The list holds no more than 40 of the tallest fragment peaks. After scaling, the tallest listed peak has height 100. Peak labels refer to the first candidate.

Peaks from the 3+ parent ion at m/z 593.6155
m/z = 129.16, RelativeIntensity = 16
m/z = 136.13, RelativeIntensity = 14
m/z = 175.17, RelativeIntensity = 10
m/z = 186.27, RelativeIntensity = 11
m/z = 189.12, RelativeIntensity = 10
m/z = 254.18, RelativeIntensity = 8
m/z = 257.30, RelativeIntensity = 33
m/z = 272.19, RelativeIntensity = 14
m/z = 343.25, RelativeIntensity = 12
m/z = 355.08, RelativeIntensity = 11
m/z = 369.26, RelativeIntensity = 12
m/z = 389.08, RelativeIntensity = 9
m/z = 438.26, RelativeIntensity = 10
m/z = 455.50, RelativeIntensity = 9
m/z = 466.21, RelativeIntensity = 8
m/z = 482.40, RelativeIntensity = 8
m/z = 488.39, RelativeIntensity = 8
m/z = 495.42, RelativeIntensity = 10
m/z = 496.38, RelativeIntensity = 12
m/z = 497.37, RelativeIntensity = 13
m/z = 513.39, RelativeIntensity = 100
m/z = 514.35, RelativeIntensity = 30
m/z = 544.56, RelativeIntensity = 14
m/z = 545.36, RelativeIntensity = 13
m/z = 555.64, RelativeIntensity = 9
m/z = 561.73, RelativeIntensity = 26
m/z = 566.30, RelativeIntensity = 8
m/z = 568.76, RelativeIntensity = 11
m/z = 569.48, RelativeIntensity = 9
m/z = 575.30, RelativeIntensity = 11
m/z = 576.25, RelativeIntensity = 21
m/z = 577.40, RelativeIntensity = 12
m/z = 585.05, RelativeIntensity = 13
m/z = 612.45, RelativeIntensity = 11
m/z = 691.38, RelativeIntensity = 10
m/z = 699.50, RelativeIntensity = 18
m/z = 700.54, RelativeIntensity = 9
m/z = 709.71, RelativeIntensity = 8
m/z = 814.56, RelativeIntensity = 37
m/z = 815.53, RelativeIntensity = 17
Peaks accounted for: none
Plausible peptides: no confident match
Precursor neutral mass: 1777.825 Da

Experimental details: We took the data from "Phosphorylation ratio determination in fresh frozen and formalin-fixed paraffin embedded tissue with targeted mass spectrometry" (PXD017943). Sample species: Homo sapiens. Sample conditions: material: fresh frozen brain tissue; clinical group: normal brain. Measured on Orbitrap Fusion Lumos. Fragment tolerance: 0.5 m/z.